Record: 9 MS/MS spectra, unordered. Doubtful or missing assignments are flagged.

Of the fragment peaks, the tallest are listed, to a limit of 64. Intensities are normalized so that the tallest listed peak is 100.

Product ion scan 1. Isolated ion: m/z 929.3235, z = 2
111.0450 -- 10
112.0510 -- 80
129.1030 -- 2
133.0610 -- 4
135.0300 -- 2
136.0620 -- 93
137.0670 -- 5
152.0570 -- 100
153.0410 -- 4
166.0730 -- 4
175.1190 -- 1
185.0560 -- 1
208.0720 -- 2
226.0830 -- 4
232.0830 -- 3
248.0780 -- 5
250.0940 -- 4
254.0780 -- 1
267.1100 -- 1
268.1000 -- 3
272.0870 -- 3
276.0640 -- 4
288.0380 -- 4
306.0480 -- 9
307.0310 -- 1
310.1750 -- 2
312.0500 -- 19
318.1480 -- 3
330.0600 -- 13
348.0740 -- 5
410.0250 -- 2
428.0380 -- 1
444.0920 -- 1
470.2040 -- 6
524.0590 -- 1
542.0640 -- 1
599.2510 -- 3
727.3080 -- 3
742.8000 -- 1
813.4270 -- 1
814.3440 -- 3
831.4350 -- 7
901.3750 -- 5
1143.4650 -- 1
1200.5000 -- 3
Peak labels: 470.2040 -> y3 | 901.3750 -> y8 | 276.0640 -> b2 | 727.3080 -> y6 | 599.2510 -> y4 | 814.3440 -> y7 | 1200.5000 -> y12 | 310.1750 -> y2 | 129.1030 -> y1-H2O | 742.8000 -> y15-H3PO4^2 | 1143.4650 -> y11
Suggested sequence: DC(cam)SQS(ph)GGGQSSGAEC(cam)YK
Probability correct: 0.70
Competing matches: DC(cam)S(ph)QSGGGQSSGAEC(cam)YK (prob. 0.20)

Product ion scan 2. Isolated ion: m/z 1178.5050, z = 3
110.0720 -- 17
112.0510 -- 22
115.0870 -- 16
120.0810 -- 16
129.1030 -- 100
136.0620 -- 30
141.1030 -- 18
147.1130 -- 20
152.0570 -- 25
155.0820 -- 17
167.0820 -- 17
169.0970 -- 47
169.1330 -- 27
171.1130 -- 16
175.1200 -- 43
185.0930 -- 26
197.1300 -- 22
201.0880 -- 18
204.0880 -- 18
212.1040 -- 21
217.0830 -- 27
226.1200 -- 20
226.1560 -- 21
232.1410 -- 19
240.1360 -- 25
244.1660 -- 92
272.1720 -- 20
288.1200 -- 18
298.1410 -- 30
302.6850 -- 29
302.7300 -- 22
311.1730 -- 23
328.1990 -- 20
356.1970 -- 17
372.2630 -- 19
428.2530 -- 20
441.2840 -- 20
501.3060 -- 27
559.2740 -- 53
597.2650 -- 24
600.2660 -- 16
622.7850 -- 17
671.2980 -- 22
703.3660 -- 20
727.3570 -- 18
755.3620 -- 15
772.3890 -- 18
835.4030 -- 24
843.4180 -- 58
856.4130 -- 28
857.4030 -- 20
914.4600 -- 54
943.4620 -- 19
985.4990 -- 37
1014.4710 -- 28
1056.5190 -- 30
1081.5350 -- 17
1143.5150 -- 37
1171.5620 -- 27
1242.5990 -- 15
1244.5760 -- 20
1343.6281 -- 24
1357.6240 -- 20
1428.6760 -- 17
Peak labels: 129.1030 -> y1-H2O | 244.1660 -> y2 | 843.4180 -> y8-H3PO4 | 914.4600 -> y9-H3PO4 | 559.2740 -> b5 | 169.0970 -> PA internal | 1143.5150 -> b11 | 985.4990 -> y10-H3PO4 | 298.1410 -> EPA internal | 1056.5190 -> y11-H3PO4 | 1014.4710 -> b10 | 856.4130 -> b8 | 217.0830 -> ES internal | 501.3060 -> y4 | 1171.5620 -> y12-H3PO4 | 1343.6281 -> b13 | 226.1560 -> y2-H2O | 147.1130 -> y1 | 1357.6240 -> y14-H3PO4 | 1244.5760 -> b12 | 703.3660 -> y6 | 372.2630 -> y3 | 141.1030 -> PA-CO internal | 727.3570 -> b7 | 288.1200 -> AES internal | 772.3890 -> y7-H3PO4 | 201.0880 -> AE internal | 1428.6760 -> y15-H3PO4 | 622.7850 -> b12^2 | 1242.5990 -> y13-H3PO4
Suggested sequence: KATEEPAESAETVDTMDTTADADAAAAS(ph)SDEKPK
Probability correct: 0.90
Competing matches: KATEEPAESAETVDTMDTTADADAAAASS(ph)DEKPK (prob. 0.10)

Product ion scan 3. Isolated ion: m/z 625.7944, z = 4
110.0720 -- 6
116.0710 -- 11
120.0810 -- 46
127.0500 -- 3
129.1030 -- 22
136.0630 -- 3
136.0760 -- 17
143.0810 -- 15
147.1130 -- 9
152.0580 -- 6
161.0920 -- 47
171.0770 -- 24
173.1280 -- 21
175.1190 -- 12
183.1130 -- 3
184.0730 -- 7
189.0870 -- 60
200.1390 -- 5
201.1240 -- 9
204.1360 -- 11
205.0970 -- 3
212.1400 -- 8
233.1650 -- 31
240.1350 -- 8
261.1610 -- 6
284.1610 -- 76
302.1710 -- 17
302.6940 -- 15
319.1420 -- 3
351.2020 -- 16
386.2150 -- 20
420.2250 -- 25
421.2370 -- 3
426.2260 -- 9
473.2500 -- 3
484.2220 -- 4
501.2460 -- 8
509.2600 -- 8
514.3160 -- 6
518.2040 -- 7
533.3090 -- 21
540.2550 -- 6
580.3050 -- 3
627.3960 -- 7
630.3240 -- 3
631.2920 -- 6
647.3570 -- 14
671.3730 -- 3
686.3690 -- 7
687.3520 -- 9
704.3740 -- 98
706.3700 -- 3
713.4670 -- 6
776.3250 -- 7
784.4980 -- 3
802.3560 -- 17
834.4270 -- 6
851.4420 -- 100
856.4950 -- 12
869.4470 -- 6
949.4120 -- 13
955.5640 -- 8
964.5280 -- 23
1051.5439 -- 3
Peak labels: 120.0810 -> immonium F | 386.2150 -> y3 | 175.1190 -> y1 | 856.4950 -> y7 | 955.5640 -> y8 | 776.3250 -> b7-H3PO4 | 627.3960 -> y5 | 514.3160 -> y4 | 671.3730 -> y12^2
Suggested sequence: KSFDDS(ph)NLGDGPTMVTQLKPNR
Probability correct: 0.50
Competing matches: KS(ph)FDDSNLGDGPTMVTQLKPNR (prob. 0.35)

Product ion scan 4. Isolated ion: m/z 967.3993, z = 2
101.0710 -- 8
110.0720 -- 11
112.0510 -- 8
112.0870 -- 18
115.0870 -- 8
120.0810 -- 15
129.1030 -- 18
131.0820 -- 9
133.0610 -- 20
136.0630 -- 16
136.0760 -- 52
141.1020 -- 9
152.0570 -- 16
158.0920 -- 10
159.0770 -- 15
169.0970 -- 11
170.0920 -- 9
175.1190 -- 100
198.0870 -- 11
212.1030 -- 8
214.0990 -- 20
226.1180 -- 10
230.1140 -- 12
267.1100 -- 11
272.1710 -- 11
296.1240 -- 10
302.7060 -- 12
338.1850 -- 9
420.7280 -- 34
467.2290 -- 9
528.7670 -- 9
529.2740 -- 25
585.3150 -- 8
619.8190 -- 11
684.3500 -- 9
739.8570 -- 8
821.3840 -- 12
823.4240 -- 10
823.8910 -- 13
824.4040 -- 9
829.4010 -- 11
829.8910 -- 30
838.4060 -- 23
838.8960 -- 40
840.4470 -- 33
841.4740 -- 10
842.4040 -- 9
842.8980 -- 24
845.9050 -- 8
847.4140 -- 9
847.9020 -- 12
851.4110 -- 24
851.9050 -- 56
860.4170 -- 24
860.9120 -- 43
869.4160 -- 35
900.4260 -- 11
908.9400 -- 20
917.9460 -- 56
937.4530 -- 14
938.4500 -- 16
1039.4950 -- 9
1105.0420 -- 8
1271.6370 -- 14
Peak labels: 175.1190 -> y1 | 840.4470 -> y6 | 112.0870 -> immonium R-NH3 | 938.4500 -> y7-NH3 | 120.0810 -> immonium F | 937.4530 -> y7-H2O | 198.0870 -> b2-H3PO4 | 619.8190 -> y10-H3PO4^2 | 158.0920 -> y1-NH3 | 823.4240 -> y6-NH3 | 1039.4950 -> y8-NH3 | 528.7670 -> y8^2 | 101.0710 -> a1 | 585.3150 -> y9^2
Suggested sequence: QS(ph)SNTS(ph)LTDFNTFRR
Probability correct: 0.35
Competing matches: QSS(ph)NTS(ph)LTDFNTFRR (prob. 0.30); QSSNT(ph)S(ph)LTDFNTFRR (prob. 0.10)

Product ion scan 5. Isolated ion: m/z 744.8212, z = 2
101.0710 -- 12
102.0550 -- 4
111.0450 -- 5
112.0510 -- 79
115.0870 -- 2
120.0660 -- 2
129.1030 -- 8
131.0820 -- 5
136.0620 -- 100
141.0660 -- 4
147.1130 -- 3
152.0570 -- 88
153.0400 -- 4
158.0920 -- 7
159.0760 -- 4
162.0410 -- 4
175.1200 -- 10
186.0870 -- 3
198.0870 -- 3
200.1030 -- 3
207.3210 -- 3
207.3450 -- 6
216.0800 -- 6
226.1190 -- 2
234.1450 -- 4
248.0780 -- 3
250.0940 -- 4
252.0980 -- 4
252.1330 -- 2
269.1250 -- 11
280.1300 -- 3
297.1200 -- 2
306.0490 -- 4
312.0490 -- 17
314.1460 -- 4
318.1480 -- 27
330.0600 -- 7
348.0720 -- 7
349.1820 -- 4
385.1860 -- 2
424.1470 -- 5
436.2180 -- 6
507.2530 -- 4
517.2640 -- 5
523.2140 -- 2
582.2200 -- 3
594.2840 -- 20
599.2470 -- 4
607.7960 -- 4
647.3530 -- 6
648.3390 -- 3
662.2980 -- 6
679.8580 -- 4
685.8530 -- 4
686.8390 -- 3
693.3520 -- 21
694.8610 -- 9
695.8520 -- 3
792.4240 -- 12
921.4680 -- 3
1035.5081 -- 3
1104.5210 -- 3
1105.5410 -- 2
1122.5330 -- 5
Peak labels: 693.3520 -> y7 | 594.2840 -> y6 | 792.4240 -> y8 | 101.0710 -> immonium Q | 269.1250 -> b3-H3PO4 | 175.1200 -> y1 | 158.0920 -> y1-NH3 | 436.2180 -> y4 | 1122.5330 -> y11 | 102.0550 -> immonium E | 507.2530 -> y5 | 141.0660 -> b2-H3PO4 | 599.2470 -> b6-H3PO4 | 349.1820 -> y3 | 1035.5081 -> y10 | 921.4680 -> y9 | 1104.5210 -> y11-H2O
Suggested sequence: S(ph)AQSNEVVSASSSR
Probability correct: 0.80
Competing matches: SAQS(ph)NEVVSASSSR (prob. 0.20)

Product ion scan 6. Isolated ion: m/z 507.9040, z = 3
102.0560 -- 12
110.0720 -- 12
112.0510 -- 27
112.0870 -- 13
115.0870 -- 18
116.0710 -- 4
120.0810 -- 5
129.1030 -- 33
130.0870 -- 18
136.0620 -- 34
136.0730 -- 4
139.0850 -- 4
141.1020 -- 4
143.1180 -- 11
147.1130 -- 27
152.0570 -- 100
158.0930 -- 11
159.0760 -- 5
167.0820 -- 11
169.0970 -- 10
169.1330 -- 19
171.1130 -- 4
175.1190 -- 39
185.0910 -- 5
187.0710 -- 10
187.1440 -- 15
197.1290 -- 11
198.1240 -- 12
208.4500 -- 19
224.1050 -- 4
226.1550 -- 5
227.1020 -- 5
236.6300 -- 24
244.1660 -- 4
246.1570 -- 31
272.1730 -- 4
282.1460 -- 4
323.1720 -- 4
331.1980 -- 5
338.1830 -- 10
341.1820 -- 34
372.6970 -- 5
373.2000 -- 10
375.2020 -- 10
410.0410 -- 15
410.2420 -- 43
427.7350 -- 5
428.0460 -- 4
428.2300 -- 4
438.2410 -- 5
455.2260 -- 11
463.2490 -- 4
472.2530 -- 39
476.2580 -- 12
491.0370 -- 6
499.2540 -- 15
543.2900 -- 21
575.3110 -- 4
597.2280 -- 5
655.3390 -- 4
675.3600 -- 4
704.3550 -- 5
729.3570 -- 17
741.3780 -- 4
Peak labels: 175.1190 -> y1 | 472.2530 -> y4 | 246.1570 -> y2 | 236.6300 -> y4^2 | 543.2900 -> y5 | 729.3570 -> y7 | 499.2540 -> b5-H3PO4 | 112.0870 -> immonium R-NH3 | 102.0560 -> immonium E | 158.0930 -> y1-NH3 | 455.2260 -> y4-NH3 | 375.2020 -> y3 | 597.2280 -> b5 | 463.2490 -> y9^2
Suggested sequence: SDS(ph)KVPVGEAPEAR
Probability correct: 0.55
Competing matches: S(ph)DSKVPVGEAPEAR (prob. 0.40)

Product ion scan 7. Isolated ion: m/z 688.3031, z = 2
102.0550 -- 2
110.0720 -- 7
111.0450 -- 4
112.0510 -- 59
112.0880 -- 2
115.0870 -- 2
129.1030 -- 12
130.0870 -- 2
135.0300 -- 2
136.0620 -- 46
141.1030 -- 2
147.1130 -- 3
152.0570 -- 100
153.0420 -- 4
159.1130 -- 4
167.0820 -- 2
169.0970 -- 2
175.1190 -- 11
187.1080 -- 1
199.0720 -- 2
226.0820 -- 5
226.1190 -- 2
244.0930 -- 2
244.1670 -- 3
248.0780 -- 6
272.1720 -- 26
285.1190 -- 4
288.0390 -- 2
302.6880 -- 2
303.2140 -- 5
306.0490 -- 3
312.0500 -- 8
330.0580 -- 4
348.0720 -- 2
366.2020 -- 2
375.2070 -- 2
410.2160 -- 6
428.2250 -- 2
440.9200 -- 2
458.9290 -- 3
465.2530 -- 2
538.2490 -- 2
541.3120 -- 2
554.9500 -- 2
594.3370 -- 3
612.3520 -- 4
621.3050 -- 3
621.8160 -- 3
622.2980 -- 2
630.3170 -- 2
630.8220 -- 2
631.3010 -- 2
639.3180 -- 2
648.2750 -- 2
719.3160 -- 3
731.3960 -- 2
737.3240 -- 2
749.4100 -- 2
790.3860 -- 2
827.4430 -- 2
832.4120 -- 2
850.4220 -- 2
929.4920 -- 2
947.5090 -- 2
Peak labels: 272.1720 -> y2 | 175.1190 -> y1 | 110.0720 -> immonium H | 226.0820 -> b2-H2O | 612.3520 -> y6-H3PO4 | 719.3160 -> b7-H2O | 244.0930 -> b2 | 737.3240 -> b7 | 648.2750 -> b6-H2O | 541.3120 -> y5-H3PO4 | 639.3180 -> parent-H3PO4^2 | 102.0550 -> a1 | 947.5090 -> y9-H3PO4 | 749.4100 -> y7-H3PO4 | 375.2070 -> y7-H3PO4^2 | 112.0880 -> immonium R-NH3 | 428.2250 -> y4-H3PO4
Suggested sequence: ENSPTHALSS(ph)PR
Probability correct: 0.80
Competing matches: ENSPTHALS(ph)SPR (prob. 0.20)

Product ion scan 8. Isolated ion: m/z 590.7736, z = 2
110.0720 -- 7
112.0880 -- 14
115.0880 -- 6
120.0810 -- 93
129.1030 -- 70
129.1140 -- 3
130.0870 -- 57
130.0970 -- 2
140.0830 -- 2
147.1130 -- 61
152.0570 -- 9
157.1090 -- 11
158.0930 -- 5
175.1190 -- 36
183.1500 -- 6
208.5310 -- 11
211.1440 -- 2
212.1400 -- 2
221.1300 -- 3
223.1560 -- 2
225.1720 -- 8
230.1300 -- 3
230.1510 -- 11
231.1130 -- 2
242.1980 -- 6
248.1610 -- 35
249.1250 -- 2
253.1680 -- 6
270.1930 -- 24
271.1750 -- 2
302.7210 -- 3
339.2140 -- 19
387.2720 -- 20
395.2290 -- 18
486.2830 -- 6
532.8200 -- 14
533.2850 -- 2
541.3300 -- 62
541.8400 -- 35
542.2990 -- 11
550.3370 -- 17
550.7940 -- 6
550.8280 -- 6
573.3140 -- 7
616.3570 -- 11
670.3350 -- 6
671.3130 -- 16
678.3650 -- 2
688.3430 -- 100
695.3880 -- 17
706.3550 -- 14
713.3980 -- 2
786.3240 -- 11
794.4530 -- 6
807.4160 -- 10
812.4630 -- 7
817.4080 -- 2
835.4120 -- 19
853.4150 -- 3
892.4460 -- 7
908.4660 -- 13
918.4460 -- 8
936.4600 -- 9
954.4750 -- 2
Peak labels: 688.3430 -> b6-H3PO4 | 120.0810 -> immonium F | 129.1030 -> y1-H2O | 147.1130 -> y1 | 130.0870 -> y1-NH3 | 248.1610 -> y2 | 270.1930 -> b2 | 835.4120 -> b7-H3PO4 | 339.2140 -> b3-H3PO4 | 395.2290 -> y3 | 112.0880 -> immonium R-NH3 | 230.1510 -> y2-H2O | 786.3240 -> b6 | 936.4600 -> b8-H3PO4 | 573.3140 -> b5-H3PO4 | 253.1680 -> b2-NH3 | 242.1980 -> a2 | 486.2830 -> b4-H3PO4 | 129.1140 -> a1 | 221.1300 -> FT-CO internal | 231.1130 -> FT-H2O internal | 249.1250 -> FT internal
Suggested sequence: RLS(ph)FSDFTK
Probability correct: 0.85
Competing matches: RLSFS(ph)DFTK (prob. 0.15)

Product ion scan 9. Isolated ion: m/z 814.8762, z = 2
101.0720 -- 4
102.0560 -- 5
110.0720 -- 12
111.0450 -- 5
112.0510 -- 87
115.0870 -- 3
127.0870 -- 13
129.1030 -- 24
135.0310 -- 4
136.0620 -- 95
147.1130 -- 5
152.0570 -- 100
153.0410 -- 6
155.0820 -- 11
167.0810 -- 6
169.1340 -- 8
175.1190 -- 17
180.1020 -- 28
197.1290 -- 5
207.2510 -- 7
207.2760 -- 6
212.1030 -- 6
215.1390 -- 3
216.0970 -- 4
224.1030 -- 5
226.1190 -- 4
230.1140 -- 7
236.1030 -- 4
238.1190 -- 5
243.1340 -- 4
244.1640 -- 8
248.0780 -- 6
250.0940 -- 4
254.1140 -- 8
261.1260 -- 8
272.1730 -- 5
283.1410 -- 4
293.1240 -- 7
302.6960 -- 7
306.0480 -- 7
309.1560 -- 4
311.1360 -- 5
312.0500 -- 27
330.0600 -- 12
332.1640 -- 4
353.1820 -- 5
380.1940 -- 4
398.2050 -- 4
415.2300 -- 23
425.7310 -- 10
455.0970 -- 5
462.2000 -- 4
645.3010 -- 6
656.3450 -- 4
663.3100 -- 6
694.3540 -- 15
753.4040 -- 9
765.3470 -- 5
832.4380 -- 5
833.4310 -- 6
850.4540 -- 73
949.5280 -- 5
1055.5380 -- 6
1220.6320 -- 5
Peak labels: 850.4540 -> y9 | 175.1190 -> y1 | 127.0870 -> a2 | 155.0820 -> b2 | 425.7310 -> y9^2 | 753.4040 -> y8 | 833.4310 -> y9-NH3 | 212.1030 -> PGG internal | 311.1360 -> b4-H3PO4 | 949.5280 -> y10 | 1220.6320 -> y13 | 224.1030 -> b3-H2O | 656.3450 -> y7 | 309.1560 -> PPGG internal
Suggested sequence: GPSS(ph)PSSVPPGGPNVGR
Probability correct: 0.60
Competing matches: GPS(ph)SPSSVPPGGPNVGR (prob. 0.25)

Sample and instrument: The material is from Neurospora crassa. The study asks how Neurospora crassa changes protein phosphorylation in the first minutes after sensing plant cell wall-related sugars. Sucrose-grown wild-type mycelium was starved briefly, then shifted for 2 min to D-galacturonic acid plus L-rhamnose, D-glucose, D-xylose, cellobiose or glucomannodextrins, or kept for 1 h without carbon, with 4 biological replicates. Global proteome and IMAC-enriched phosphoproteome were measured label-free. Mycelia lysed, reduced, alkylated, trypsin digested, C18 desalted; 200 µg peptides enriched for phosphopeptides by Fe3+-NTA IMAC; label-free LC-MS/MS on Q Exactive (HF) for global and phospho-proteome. The proteins had been digested by trypsin.